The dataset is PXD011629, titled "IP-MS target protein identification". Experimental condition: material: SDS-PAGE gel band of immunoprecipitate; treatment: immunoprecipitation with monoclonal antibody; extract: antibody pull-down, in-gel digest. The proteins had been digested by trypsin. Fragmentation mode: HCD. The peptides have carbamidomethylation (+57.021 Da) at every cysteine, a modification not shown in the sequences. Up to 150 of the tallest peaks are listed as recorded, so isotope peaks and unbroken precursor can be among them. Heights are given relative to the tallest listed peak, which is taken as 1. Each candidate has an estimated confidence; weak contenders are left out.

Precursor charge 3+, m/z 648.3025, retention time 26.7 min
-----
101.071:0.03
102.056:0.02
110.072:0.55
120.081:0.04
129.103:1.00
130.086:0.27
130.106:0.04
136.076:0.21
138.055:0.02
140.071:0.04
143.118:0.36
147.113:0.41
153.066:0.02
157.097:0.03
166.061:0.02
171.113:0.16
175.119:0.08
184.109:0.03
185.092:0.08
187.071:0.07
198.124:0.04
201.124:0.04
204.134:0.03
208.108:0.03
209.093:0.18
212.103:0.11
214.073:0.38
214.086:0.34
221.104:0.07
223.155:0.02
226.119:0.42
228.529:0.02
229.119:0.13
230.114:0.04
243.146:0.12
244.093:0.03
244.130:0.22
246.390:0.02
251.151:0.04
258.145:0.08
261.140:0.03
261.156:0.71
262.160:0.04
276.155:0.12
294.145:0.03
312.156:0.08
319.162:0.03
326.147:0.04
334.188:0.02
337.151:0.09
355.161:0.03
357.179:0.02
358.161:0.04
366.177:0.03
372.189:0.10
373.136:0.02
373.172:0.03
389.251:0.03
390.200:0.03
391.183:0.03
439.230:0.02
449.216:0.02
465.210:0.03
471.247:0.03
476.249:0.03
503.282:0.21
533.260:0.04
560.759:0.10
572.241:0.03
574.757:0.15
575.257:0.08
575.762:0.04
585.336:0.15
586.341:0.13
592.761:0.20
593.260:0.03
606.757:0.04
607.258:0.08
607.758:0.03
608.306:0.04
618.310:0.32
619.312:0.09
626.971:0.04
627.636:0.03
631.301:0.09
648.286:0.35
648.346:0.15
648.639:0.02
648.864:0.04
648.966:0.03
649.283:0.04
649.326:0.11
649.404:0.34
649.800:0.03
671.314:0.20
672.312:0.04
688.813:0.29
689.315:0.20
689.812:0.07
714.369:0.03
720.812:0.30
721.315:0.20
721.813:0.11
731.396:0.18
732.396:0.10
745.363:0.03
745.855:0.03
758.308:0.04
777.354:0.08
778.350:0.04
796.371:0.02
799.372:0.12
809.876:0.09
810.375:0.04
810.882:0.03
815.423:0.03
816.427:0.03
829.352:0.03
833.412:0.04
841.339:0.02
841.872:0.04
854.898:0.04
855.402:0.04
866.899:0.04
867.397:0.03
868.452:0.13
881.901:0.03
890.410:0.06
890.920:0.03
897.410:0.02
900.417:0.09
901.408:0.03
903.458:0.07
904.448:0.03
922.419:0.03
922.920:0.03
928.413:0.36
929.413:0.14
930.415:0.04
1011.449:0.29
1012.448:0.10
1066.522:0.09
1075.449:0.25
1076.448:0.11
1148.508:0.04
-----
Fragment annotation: y(1)+ (147.113), y(2)+ (261.156), y(3)+ (390.200), y(4)+ (503.282), y(5)+ (618.310), y(6)+ (731.396), y(7)+ (868.452), y(15)++ (922.419), b(2)+ (171.113), b(6)+ (671.314), b(7)+ (799.372), b(8)+ (928.413), b(9)+ (1075.449), b(10)++ (606.757), b(12)++ (720.812), b(13)++ (777.354), b(14)++ (841.872), y(1)-H2O+ (129.103), y(1)-NH3+ (130.086), y(2)-H2O+ (243.146), y(2)-NH3+ (244.130), y(3)-H2O+ (372.189), y(3)-NH3+ (373.172), y(6)-NH3+ (714.369), b(7)-H2O++ (391.183), b(9)-CH4SO+ (1011.449), b(10)-CH4SO+ (1148.508), a(2)+ (143.118), a(8)+ (900.417), p-CH4SO+++ (626.971), ID-CO internal (201.124), HI-CO internal (223.155), ID internal (229.119), DQ internal (244.093), HI internal (251.151), LEN internal (357.179), DLE internal (358.161), HID internal (366.177), DQE internal (373.136), IDLE internal (471.247), imm Q (101.071), imm E (102.056), imm H (110.072), y(1)-H2O+ iso1 (130.106), y(2)+ iso1 (262.160), y(5)+ iso1 (619.312), b(6)+ iso1 (672.312), b(12)++ iso1 (721.315), b(12)++ iso2 (721.813), y(6)+ iso1 (732.396), y(15)++ iso1 (922.920), b(8)+ iso1 (929.413), b(8)+ iso2 (930.415), b(9)-CH4SO+ iso1 (1012.448), b(9)+ iso1 (1076.448)
Match: VANDRDQEM(ox)HIDLENK (almost certain, 99%)
Mods: oxidation on M9; Calculated mass: 1941.8851 Da; Share of listed intensity explained: 54%; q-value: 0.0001; From protein: Pre-mRNA-splicing factor CWC22 homolog (CWC22, Q9HCG8); Position in protein: 800-815; Protein's organism: Homo sapiens; Order taken from the database: N3-D6